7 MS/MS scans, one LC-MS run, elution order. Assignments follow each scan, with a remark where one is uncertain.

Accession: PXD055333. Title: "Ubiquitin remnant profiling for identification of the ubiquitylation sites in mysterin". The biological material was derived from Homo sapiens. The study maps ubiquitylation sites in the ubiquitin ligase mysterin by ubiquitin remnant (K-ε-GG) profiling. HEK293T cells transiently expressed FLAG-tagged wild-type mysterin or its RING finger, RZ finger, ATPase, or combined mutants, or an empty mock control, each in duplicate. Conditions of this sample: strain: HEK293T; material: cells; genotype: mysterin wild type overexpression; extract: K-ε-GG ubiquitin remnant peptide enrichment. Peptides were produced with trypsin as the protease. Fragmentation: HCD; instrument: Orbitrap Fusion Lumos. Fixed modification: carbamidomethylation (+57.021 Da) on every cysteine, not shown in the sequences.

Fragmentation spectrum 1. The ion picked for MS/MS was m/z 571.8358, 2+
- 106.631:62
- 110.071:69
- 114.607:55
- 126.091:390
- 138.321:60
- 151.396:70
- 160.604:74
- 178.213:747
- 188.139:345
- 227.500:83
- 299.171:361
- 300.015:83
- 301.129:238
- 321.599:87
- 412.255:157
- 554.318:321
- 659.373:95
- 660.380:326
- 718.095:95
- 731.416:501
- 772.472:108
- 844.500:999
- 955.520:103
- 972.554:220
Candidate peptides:
  ALNLQK[GG]VSR [fairly high, 90%]
Intensity explained: 36% | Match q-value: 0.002 | Protein: E1A-binding protein p400 (EP400, Q96L91) | Organism: Homo sapiens | Order not shown by the fragments: A1-N3, Q5-R9
Matched peaks: [(844.500, "y6"), (731.416, "y5"), (299.171, "b3"), (412.255, "b4")]

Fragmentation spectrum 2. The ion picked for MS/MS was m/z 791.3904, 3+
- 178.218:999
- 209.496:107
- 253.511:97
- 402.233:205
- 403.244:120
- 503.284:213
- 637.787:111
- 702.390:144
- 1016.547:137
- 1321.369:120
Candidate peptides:
  QK[GG]AAQQAASSSGQGQQAQTPTGK [low, 60%]
  something else [low, 40%]
Matched peaks: [(503.284, "y5"), (402.233, "y4"), (702.390, "y7")]

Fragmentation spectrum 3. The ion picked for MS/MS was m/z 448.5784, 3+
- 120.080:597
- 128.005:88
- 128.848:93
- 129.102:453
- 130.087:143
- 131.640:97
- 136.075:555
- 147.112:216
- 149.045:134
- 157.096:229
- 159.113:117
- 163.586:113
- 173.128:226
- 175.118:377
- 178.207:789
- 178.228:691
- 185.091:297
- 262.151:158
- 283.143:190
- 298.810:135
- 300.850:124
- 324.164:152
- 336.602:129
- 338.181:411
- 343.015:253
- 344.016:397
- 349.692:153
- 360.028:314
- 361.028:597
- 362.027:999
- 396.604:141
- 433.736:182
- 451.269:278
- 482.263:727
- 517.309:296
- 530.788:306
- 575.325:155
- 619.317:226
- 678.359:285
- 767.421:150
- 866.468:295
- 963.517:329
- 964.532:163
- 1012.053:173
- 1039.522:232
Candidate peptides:
  VPSPPPGHK[GG]WK [high, 99%]
Intensity explained: 21% | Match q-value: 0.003 | Protein: DNA topoisomerase 1 (TOP1, P11387) | Organism: Homo sapiens | Order not shown by the fragments: V1-S3, G7-W10
Matched peaks: [(482.263, "y7(2+)"), (129.102, "y1-H2O"), (963.517, "y7"), (530.788, "y8(2+)"), (866.468, "y6"), (147.112, "y1"), (433.736, "y6(2+)"), (575.325, "b6"), (130.087, "y1-NH3")]

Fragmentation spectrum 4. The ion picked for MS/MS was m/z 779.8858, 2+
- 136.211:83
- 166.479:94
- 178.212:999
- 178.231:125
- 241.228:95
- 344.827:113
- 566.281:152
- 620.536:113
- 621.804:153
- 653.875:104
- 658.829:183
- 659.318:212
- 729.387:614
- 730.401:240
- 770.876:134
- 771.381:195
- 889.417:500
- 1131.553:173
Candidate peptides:
  EIGQK[GG]CPQELSR [fairly high, 90%]
Intensity explained: 41% | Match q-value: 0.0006 | Protein: Condensin complex subunit 1 (NCAPD2, Q15021) | Organism: Homo sapiens | Order not shown by the fragments: E1-Q4, P7-R12
Matched peaks: [(729.387, "y6"), (889.417, "y7"), (771.381, "precursor-H2O(2+) iso1"), (1131.553, "y8"), (566.281, "y8(2+)"), (770.876, "precursor-H2O(2+)")]

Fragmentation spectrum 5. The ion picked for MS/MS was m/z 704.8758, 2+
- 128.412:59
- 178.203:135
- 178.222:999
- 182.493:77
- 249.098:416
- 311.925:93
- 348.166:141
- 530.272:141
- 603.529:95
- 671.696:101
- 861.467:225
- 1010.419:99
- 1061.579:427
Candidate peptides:
  [Gln->pyro-Glu]-QHVSIIEK[GG]ETK [medium, 70%]
  [Gln->pyro-Glu]-QHVSIIEKETK[GG] [very low, 20%]
These differ only in where the modification sits.
Protein: Lanosterol 14-alpha demethylase (CYP51A1, Q16850) | Organism: Homo sapiens
Matched peaks, assuming the first: [(1061.579, "y8"), (249.098, "b2"), (861.467, "y6"), (530.272, "b5-H2O"), (348.166, "b3")]

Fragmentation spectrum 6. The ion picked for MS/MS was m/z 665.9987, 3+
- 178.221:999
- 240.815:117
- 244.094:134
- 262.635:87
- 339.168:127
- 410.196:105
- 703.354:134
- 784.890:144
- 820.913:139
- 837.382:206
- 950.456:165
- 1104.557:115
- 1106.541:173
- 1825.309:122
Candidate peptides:
  ENLAYGK[GG]GVLSGEECKK [fairly high, 90%]
Intensity explained: 43% | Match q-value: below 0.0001 | Protein: Fanconi anemia group I protein (FANCI, Q9NVI1) | Organism: Homo sapiens | Order not shown by the fragments: E1-N2, L3-A4, G6-K7, G8-V9, S11-K17
Matched peaks: [(837.382, "y7"), (1106.541, "y10"), (950.456, "y8"), (784.890, "y13(2+)"), (703.354, "y12(2+)"), (244.094, "b2"), (339.168, "b3-H2O"), (410.196, "b4-H2O")]

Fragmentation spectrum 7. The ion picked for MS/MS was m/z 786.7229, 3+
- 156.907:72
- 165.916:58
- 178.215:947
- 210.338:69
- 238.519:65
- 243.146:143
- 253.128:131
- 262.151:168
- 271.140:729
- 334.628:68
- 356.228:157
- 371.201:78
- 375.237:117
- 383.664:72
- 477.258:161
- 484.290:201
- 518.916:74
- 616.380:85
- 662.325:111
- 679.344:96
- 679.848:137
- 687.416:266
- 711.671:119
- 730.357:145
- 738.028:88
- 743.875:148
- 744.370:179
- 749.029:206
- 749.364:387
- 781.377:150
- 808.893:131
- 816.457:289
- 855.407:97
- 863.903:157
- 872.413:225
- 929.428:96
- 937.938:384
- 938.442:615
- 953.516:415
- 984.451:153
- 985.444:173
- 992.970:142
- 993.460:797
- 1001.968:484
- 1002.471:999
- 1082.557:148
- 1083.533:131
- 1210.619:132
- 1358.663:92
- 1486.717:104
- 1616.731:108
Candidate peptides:
  LK[GG]QMQEEFQEHEAQLLSR [high, 99%]
Intensity explained: 69% | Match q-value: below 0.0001 | Protein: Mitochondrial ubiquitin ligase activator of NFKB 1 (MUL1, Q969V5) | Organism: Homo sapiens | Order not shown by the fragments: M4-E6, Q14-L15, S17-R18
Matched peaks: [(1002.471, "y16(2+) iso1"), (993.460, "y16-NH3(2+)"), (938.442, "y15(2+) iso1"), (1001.968, "y16(2+)"), (953.516, "y8"), (749.364, "y17(3+) iso1"), (937.938, "y15(2+)"), (816.457, "y7"), (687.416, "y6"), (872.413, "b6"), (749.029, "y17(3+)"), (484.290, "b3"), (744.370, "y12(2+) iso1"), (262.151, "y2"), (477.258, "y8(2+)"), (356.228, "b2"), (863.903, "y14-NH3(2+)"), (984.451, "b7-NH3"), (743.875, "y12(2+)"), (1082.557, "y9"), (992.970, "y16-H2O(2+)"), (679.848, "y11(2+) iso1"), (1210.619, "y10"), (1083.533, "b17-H2O(2+)"), (375.237, "y3"), (1486.717, "y12"), (855.407, "b6-NH3"), (679.344, "y11(2+)"), (929.428, "y15-NH3(2+)"), (616.380, "y5"), (371.201, "int. K[GG]Q")]